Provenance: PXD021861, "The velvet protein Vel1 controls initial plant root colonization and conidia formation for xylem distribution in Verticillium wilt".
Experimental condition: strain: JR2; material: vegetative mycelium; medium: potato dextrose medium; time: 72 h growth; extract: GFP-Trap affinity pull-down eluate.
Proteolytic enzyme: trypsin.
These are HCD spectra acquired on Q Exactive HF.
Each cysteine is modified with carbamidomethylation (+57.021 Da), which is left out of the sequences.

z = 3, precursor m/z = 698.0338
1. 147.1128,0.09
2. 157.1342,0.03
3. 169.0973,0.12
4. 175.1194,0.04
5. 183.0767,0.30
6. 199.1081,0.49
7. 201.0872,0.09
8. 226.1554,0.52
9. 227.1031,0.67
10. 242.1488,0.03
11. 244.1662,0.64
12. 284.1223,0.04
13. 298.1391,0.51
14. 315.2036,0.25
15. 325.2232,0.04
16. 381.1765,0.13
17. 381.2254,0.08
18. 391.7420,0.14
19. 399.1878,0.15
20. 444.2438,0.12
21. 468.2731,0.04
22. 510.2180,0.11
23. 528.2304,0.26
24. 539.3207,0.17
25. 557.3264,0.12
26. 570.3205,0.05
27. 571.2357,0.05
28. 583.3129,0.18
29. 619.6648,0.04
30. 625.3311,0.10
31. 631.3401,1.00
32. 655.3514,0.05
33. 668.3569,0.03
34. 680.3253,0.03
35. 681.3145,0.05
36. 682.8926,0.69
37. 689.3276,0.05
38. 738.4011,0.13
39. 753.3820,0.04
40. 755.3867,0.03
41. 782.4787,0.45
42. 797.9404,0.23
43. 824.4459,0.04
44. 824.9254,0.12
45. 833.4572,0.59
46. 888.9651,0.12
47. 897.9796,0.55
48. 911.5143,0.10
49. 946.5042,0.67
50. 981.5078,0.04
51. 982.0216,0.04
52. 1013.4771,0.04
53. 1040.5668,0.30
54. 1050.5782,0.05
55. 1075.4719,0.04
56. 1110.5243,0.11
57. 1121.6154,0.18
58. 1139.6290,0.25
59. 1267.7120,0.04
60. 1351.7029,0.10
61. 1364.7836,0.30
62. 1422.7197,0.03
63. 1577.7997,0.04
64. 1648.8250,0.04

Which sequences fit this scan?
(+42.01)-SAPEATEPKVEEPKIEAPK, secure

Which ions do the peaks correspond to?
y1 147.1128 | internal-AP 169.0973 | b2-H2O 183.0767 | internal-PE-CO 199.1081 | b2 201.0872 | y2-H2O 226.1554 | internal-PE 227.1031 | y2 244.1662 | b3 298.1391 | y3 315.2036 | internal-PKV 325.2232 | y7²⁺ 391.7420 | internal-PEAT 399.1878 | y4 444.2438 | internal-PEATE 528.2304 | y5-H2O 539.3207 | y5 557.3264 | y10²⁺ 570.3205 | internal-PKVEE 583.3129 | y17³⁺ 631.3401 | y12²⁺ 682.8926 | y13-H2O²⁺ 738.4011 | y7 782.4787 | y14²⁺ 797.9404 | y15-H2O²⁺ 824.4459 | b15²⁺ 824.9254 | y15²⁺ 833.4572 | y16-H2O²⁺ 888.9651 | y16²⁺ 897.9796 | y8 911.5143 | y17²⁺ 946.5042 | y18²⁺ 982.0216 | y9 1040.5668 | y10-H2O 1121.6154 | y10 1139.6290 | y11 1267.7120 | y12 1364.7836 | b15 1648.8250